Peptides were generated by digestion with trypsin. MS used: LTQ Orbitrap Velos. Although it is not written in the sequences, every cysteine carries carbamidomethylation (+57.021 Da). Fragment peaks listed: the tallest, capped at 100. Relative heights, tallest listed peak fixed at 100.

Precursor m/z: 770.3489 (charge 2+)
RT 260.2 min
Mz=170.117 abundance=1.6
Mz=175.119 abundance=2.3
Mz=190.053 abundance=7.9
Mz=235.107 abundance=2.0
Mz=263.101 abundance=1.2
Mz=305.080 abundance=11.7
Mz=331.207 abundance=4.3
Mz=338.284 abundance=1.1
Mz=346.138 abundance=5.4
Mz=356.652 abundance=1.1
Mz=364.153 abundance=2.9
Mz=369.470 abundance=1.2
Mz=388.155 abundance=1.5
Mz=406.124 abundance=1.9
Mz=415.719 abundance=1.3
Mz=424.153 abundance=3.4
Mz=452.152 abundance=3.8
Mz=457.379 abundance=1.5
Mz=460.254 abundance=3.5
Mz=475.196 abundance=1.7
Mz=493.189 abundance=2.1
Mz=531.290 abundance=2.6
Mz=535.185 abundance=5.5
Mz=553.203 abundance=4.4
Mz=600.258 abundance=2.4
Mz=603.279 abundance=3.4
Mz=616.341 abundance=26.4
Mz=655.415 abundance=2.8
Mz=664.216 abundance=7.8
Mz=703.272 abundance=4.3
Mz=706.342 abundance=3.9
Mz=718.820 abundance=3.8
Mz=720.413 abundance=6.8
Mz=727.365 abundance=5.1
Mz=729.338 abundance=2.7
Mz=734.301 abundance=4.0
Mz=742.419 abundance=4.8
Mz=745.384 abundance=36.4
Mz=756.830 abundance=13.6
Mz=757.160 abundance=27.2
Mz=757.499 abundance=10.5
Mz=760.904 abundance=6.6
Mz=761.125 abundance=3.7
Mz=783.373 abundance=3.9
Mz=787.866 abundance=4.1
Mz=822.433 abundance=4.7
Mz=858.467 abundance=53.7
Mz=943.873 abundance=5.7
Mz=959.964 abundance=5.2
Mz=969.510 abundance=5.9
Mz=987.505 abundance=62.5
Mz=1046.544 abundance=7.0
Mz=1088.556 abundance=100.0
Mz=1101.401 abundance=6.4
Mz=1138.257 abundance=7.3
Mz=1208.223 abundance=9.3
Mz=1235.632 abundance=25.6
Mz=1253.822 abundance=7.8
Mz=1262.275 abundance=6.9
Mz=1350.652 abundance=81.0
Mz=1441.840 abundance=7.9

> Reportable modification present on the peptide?
Yes. Present: acetylation on the N-terminus and oxidation on M1.

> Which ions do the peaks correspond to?
175.119 -> y(1); 331.207 -> y(3); 460.254 -> y(4); 616.341 -> y(6); 745.384 -> y(7); 858.467 -> y(8); 987.505 -> y(9); 1088.556 -> y(10); 1235.632 -> y(11); 1350.652 -> y(12); 190.053 -> b(1); 305.080 -> b(2); 452.152 -> b(3); 727.365 -> y(7)-H2O; 969.510 -> y(9)-H2O; 535.185 -> b(4)-H2O; 424.153 -> a(3); 235.107 -> DF-CO internal; 263.101 -> DF internal; 493.189 -> DFTE internal

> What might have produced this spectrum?
[Acetyl]-M[Oxidation]DFTELEGVEGVR (highly likely)

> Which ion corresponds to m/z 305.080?
The ion at m/z 305.080 is b(2), corresponding to the first 2 residues (MD), charge 1+.

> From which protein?
Protein transport protein SEC23 (LOC112283666, A0A2K1KDW8), residues 1 to 13.

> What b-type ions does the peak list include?
b1, b2 and b3.